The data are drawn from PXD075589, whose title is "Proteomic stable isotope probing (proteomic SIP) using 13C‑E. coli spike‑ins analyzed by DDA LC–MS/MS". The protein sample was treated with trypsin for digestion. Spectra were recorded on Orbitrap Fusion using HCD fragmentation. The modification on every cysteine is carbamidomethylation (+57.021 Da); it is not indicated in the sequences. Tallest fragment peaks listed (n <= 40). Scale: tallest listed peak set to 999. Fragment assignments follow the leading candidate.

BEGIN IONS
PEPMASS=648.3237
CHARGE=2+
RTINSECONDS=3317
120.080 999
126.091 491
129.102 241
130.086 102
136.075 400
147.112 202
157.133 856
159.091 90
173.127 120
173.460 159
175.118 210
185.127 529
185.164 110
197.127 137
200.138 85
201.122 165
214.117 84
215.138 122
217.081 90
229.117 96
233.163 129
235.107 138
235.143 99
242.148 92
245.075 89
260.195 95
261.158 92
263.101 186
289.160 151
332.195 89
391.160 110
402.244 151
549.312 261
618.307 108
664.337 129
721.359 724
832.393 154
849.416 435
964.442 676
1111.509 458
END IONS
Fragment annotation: 175.118 [y1 +R] | 289.160 [y2 +N] | 402.244 [y3 +L] | 549.312 [y4 +F] | 664.337 [y5 +D] | 721.359 [y6 +G] | 849.416 [y7 +Q] | 964.442 [y8 +D] | 1111.509 [y9 +F] | 185.127 [b2 +AL] | 332.195 [b3 +F] | 832.393 [y7-NH3] | 157.133 [a2] | 233.163 [internal LF-CO] | 235.107 [internal FD-CO] | 261.158 [internal LF] | 263.101 [internal FD] | 391.160 [internal FDQ] | 120.080 [imm. F]
Ranking:
1. ALFDQGDFLNR | high, 99%
Modified residues: none
Molecular formula: C58H86N16O18
Monoisotopic mass: 1294.6306 Da
Share of listed intensity explained: 67%
Order not fixed by the main ion series: A1-L2